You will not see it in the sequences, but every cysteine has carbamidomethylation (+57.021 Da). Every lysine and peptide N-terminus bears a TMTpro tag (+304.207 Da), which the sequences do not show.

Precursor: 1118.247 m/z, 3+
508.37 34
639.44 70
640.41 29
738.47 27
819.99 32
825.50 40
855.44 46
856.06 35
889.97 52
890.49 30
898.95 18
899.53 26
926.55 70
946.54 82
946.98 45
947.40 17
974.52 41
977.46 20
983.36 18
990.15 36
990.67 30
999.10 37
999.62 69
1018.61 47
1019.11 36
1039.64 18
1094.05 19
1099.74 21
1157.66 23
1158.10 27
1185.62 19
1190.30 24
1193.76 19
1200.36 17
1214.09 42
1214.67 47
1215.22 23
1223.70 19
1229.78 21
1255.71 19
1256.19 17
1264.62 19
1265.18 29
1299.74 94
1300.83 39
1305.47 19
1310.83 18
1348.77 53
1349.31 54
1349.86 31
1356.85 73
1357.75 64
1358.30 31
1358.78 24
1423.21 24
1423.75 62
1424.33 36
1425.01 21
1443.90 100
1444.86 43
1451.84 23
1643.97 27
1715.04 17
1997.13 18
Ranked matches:
1. AHELGGFTYETQASLSGPYLTSVMGK [very strong]
PTMs: only the fixed ones
Elemental formula: C138[13C]14H236N32[15N]4O46S
Theoretical neutral mass: 3351.7306 Da
Backbone bonds with an ion: 13 of 25
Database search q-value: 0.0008
Measured neutral mass: 3351.719 Da
Assigned peaks:
508.37 34 y(2)+
639.44 70 y(3)+
640.41 29 y(3)+ isotope
738.47 27 y(4)+
819.99 32 b(12)++
825.50 40 y(5)+
855.44 46 b(13)++
856.06 35 ?
889.97 52 b(14)-H2O++
890.49 30 ?
898.95 18 b(14)++
899.53 26 ?
926.55 70 y(6)+
946.54 82 b(15)-H2O++
946.98 45 ?
947.40 17 ?
974.52 41 ?
977.46 20 ?
983.36 18 ?
990.15 36 b(16)-H2O++
990.67 30 ?
999.10 37 b(16)++
999.62 69 ?
1018.61 47 b(17)-H2O++
1019.11 36 ?
1039.64 18 y(7)+
1094.05 19 ?
1099.74 21 ?
1157.66 23 b(19)++
1158.10 27 ?
1185.62 19 y(8)-NH3+
1190.30 24 ?
1193.76 19 ?
1200.36 17 ?
1214.09 42 b(20)++
1214.67 47 ?
1215.22 23 ?
1223.70 19 ?
1229.78 21 ?
1255.71 19 b(21)-H2O++
1256.19 17 ?
1264.62 19 b(21)++
1265.18 29 ?
1299.74 94 y(9)+
1300.83 39 y(9)+ isotope
1305.47 19 ?
1310.83 18 ?
1348.77 53 b(23)-H2O++
1349.31 54 ?
1349.86 31 ?
1356.85 73 y(10)+
1357.75 64 ?
1358.30 31 ?
1358.78 24 ?
1423.21 24 b(24)++
1423.75 62 ?
1424.33 36 ?
1425.01 21 ?
1443.90 100 y(11)+
1444.86 43 y(11)+ isotope
1451.84 23 b(25)++
1643.97 27 y(13)+
1715.04 17 y(14)+
1997.13 18 b(16)+

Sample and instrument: The sample comes from Macaca mulatta. Adult male rhesus macaques consumed daily THC edibles with stepwise dose increases, then stopped THC; each animal served as its own control. Seminal fluid was sampled before THC, at moderate and heavy THC doses, and after discontinuation, and compared by TMT quantitative proteomics. Sample details: run type: fraction series; material: seminal fluid; mixed conditions: pre-THC, moderate THC, heavy THC and post-discontinuation samples plus pooled reference. Proteolysis: trypsin. The instrument used was Orbitrap Fusion. Low-resolution MS/MS; allow 0.5 m/z on fragment masses.